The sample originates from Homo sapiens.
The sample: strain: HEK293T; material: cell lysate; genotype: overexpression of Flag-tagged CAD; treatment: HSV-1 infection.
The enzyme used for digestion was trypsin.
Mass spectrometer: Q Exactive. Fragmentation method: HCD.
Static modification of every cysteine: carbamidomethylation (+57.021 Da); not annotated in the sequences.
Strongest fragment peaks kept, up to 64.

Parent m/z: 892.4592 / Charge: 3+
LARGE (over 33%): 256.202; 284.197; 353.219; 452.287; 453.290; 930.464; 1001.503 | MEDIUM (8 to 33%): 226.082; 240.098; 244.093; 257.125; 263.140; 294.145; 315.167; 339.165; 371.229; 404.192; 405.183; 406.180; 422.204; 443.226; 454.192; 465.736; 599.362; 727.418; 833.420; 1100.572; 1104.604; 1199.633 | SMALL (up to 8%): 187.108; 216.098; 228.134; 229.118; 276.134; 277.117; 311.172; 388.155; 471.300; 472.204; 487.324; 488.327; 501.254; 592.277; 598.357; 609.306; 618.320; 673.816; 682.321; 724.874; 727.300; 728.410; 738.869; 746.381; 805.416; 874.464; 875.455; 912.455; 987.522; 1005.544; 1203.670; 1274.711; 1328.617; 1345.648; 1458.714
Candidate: ENLDPLGIHTGESIVVAPSQTLNDR (secure, 99%)
Chemical formula: C114H187N33O41
Calculated monoisotopic mass: 2674.3562 Da
Error: -0.2 ppm
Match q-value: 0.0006
From protein: Multifunctional protein CAD (CAD, P27708)
Peak identities: y8 at 930.464; int LGI at 284.197; y9 at 1001.503; y10 at 1100.572; y3 at 404.192; y8++ at 465.736; b2 at 244.093; b2-H2O at 226.082; y11 at 1199.633; b3-H2O at 339.165; b4-H2O at 454.192; b4 at 472.204; b14-H2O at 1458.714; y5 at 618.320; y6 at 746.381; b14++ at 738.869; b13-NH3++ at 673.816; b13-H2O at 1345.648; y9++ at 501.254; a2 at 216.098